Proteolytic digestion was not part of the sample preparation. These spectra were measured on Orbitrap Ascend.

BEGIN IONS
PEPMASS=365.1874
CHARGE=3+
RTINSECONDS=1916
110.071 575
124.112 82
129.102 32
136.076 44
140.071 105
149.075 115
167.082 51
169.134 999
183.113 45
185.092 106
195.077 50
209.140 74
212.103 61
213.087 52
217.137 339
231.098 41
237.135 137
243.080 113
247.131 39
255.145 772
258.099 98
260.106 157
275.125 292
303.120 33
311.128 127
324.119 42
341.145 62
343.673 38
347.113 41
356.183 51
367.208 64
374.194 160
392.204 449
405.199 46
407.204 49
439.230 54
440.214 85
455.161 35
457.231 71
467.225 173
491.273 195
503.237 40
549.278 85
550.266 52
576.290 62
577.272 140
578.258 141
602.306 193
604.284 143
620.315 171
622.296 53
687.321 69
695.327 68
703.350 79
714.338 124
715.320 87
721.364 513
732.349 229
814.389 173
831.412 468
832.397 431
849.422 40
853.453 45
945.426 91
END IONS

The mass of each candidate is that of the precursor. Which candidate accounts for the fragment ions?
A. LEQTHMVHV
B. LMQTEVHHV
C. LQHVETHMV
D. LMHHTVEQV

LMQTEVHHV, labeled B. Per candidate, the matched b and y ions number 1 for A, 6 for B, 0 for C and 1 for D.

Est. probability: 0.99
Peak identities:
m/z 110.071: imm(H)
m/z 213.087: TE-H2O internal
m/z 217.137: a2
m/z 231.098: TE internal
m/z 237.135: y2-H2O
m/z 247.131: HH-CO internal
m/z 255.145: y2
m/z 260.106: MQ internal
m/z 275.125: HH internal
m/z 374.194: y3-H2O
m/z 392.204: y3
m/z 467.225: TEVH internal
m/z 491.273: y4
m/z 503.237: EVHH internal
m/z 602.306: y5-H2O
m/z 620.315: y5
m/z 703.350: y6-H2O
m/z 721.364: y6
m/z 831.412: y7-H2O
m/z 832.397: y7-NH3
m/z 849.422: y7